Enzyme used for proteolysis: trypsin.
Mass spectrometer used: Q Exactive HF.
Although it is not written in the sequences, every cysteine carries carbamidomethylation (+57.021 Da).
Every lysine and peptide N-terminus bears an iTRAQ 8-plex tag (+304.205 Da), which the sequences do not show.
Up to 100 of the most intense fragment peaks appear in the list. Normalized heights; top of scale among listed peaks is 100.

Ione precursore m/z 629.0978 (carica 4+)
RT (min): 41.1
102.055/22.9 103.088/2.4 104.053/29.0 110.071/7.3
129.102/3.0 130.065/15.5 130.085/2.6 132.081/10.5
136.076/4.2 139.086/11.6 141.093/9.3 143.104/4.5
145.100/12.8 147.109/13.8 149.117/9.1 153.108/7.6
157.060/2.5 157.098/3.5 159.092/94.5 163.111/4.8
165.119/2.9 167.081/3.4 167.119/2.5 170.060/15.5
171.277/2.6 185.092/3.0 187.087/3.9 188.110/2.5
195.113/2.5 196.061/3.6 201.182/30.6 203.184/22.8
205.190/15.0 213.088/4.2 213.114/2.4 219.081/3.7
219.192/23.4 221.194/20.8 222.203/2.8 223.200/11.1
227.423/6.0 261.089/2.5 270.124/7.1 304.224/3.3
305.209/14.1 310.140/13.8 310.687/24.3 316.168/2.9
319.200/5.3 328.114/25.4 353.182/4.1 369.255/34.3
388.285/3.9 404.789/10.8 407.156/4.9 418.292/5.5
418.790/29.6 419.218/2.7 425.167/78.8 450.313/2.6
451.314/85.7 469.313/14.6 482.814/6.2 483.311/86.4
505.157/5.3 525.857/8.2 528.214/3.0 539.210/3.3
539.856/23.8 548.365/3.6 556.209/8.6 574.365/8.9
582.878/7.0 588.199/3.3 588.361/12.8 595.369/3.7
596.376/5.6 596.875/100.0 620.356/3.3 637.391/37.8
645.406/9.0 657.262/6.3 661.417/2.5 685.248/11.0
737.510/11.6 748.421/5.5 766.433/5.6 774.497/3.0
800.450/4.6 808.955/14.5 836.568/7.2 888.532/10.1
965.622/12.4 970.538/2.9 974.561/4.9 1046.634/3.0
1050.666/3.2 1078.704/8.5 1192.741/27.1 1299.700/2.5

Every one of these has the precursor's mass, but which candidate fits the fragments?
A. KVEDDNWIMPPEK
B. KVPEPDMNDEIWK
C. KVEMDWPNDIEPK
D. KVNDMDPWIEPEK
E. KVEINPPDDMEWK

E, KVEINPPDDMEWK. The counts of b and y ions that match are 7 for A, 7 for B, 8 for C, 5 for D and 16 for E.

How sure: 0.99
Peak annotations: Imm-E 102.055, Imm-M 104.053, Imm-W 159.092, int(PD-CO) 185.092, int(PP) 195.113, int(PD) 213.088, int(ME) 261.089, intact tag 305.209, int(PPD) 310.140, y2-NH3++ 310.687, y2++ 319.200, b1++ 369.255, b2++ 418.790, y1+ 451.314, b3++ 483.311, b4++ 539.856, b5-NH3++ 588.361, b5++ 596.875, y2+ 637.391, b6++ 645.406, int(PPDDME) 685.248, b1+ 737.510, y3-H2O+ 748.421, y3+ 766.433, b9-NH3++ 800.450, b9++ 808.955, b2+ 836.568, b3+ 965.622, b4+ 1078.704, b5+ 1192.741